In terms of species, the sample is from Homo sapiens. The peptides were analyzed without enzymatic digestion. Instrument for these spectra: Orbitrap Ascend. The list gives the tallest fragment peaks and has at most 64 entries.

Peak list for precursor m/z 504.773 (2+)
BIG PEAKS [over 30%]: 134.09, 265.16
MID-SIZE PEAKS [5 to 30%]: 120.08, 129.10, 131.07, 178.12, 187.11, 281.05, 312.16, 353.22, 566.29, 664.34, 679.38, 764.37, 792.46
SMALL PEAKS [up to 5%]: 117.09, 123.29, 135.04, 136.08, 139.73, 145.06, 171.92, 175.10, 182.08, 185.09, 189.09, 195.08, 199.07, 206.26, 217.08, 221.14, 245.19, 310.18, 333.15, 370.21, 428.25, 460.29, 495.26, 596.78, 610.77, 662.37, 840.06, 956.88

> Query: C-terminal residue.
Y (tyrosine).

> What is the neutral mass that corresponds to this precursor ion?
1007.531 Da, from (m/z − 1.00728) × 2.

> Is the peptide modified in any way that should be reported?
No modifications to list.

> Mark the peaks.
- immonium Y, 136.08
- y1, 182.08
- a2, 189.09
- b2-H2O, 199.07
- b2, 217.08
- y2, 310.18
- b3-H2O, 312.16
- y4, 495.26
- y5, 566.29
- y6, 679.38
- y7, 792.46

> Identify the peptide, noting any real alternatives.
- DTILANAKY | 0.99